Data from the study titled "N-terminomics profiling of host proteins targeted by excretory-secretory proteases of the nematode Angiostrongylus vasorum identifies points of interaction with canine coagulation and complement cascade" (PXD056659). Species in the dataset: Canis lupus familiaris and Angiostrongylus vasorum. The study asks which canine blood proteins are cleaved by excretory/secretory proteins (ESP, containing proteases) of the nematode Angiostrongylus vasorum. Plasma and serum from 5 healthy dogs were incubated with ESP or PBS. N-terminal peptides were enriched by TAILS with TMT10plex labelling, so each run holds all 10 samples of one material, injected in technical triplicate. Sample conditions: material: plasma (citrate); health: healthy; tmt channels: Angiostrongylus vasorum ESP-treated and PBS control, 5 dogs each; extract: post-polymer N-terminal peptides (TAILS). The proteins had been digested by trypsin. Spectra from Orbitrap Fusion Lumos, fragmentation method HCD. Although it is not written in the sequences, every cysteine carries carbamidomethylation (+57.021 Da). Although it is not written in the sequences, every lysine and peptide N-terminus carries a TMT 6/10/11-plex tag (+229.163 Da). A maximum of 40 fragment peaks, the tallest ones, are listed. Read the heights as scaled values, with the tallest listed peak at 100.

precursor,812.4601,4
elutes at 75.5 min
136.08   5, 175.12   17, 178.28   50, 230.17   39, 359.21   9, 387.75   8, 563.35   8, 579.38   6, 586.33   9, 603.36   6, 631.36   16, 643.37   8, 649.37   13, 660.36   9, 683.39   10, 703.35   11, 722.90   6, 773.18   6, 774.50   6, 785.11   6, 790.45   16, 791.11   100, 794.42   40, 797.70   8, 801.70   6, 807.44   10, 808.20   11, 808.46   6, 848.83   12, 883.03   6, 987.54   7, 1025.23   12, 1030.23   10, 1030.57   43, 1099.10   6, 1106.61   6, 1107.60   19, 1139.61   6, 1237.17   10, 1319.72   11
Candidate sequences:
#1 SAAEDLYKKAYPTTMDEKIR (prob. 0.90)
Elemental formula: C134[13C]16H244N30[15N]4O42S
Monoisotopic mass: 3245.8141 Da
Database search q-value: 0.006
Neutral mass: 3245.811 Da
Stretches of unproven order: S1-D5, L6-A10, P12-D16, E17-I19
Matched peaks:
y1: 175.12
y4: 774.50
y4²⁺: 387.75
y9: 1319.72
y9²⁺: 660.36
y15³⁺: 848.83
b5: 703.35
b10²⁺: 883.03
b11³⁺: 643.37
b16²⁺: 1237.17
p-NH3⁴⁺: 808.20
imm. Y: 136.08
cleaved tag: 230.17
p-NH3⁴⁺ iso1: 808.46